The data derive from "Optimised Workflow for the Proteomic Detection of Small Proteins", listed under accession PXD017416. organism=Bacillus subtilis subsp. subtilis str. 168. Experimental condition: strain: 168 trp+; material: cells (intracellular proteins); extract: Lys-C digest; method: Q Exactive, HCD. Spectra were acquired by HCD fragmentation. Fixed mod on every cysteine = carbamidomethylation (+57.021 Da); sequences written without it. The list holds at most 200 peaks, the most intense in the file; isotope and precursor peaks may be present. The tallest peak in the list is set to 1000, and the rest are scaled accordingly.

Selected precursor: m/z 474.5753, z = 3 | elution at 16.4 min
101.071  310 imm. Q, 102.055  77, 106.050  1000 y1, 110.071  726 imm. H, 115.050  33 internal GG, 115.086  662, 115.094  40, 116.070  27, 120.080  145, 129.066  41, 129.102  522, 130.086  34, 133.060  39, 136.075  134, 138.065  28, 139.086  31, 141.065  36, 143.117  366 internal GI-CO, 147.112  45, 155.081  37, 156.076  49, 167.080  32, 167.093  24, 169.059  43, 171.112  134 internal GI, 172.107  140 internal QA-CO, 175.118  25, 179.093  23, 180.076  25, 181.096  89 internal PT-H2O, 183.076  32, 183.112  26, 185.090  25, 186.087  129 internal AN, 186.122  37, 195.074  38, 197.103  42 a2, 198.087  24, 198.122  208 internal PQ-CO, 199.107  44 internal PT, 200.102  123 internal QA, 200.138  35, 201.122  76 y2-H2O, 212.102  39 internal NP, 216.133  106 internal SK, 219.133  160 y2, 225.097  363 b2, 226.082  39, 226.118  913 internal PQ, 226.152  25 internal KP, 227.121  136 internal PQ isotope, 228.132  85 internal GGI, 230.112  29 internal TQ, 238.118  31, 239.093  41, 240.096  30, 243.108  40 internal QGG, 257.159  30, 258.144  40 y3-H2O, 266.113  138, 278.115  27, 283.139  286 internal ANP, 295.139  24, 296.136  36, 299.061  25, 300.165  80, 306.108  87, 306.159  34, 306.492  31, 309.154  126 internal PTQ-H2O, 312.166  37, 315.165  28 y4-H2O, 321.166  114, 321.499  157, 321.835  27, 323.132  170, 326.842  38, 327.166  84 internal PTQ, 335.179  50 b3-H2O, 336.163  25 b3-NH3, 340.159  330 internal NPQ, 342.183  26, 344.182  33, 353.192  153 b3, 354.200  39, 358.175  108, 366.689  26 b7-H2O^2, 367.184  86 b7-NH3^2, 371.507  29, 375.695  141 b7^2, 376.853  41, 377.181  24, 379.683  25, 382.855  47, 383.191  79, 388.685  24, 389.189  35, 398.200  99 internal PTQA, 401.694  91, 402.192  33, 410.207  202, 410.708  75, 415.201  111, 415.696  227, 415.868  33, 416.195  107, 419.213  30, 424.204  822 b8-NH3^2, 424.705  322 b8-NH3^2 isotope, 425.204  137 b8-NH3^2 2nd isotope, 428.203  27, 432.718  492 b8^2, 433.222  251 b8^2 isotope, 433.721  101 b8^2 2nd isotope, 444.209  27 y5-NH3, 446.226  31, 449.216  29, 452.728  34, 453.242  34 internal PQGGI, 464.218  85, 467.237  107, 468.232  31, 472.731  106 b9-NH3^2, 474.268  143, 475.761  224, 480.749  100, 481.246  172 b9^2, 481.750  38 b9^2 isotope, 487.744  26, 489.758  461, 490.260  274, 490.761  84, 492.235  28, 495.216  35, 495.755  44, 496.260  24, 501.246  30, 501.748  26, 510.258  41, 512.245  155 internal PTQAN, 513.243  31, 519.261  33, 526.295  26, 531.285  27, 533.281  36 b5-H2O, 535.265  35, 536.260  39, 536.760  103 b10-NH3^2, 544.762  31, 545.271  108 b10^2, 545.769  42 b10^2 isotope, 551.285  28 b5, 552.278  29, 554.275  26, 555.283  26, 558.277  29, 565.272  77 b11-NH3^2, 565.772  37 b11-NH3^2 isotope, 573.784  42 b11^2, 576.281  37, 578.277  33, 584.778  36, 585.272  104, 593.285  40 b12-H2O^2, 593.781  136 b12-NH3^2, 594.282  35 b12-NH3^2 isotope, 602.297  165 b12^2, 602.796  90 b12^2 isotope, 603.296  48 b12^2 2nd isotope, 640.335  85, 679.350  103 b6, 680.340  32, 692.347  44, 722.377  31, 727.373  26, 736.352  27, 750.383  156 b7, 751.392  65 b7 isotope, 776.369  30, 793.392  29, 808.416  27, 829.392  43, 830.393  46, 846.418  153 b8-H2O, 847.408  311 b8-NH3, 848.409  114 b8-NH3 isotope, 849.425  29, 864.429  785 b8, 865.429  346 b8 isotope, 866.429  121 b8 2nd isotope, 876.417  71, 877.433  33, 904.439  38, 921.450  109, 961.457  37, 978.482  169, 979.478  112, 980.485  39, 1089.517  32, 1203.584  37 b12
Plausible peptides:
1. HSKPTQANPQGGIS: very strong
PTMs: none
Molecular formula: C59H96N20O21
Precursor error: -1.3 ppm
Share of listed intensity explained: 60%
Bonds covered: 11 of 13
Source protein: Large ribosomal subunit protein uL24 (rplX, P0CI78)
Organism: Bacillus subtilis
Neutral mass: 1420.704 Da
Order not shown by the fragments: H1-S2, P4-T5